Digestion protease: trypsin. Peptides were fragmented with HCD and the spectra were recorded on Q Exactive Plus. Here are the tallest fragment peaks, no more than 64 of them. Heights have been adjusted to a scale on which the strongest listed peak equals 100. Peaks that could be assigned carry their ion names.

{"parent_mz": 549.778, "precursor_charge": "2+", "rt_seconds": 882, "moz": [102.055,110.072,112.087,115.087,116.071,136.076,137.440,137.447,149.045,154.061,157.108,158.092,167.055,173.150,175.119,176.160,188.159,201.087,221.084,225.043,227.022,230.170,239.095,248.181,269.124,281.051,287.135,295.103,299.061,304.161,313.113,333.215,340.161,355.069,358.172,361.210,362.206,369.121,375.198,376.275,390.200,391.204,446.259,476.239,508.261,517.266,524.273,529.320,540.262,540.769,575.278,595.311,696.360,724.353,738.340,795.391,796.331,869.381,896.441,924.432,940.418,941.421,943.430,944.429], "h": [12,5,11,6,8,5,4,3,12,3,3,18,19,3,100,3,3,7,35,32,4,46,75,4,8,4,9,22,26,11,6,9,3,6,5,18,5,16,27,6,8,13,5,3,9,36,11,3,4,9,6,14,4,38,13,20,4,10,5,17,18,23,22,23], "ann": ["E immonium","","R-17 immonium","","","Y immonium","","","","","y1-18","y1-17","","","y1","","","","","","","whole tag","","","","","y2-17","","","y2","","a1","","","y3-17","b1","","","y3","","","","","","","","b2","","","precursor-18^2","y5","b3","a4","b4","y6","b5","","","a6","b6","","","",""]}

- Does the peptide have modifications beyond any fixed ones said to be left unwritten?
  Yes, this peptide carries a TMT 6/10/11-plex tag on the N-terminus.

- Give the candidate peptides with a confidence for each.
  #1 (tmt)-MYAEAER | confident

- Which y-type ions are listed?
  y1, y2, y3, y5 and y6.

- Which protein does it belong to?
  (Fe-S)-binding protein (DQK91_17340, A0A6P1ZEM3), residues 309 to 315.

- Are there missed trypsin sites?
  Missed cleavages: none.

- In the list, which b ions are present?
  b1, b2, b3, b4, b5 and b6.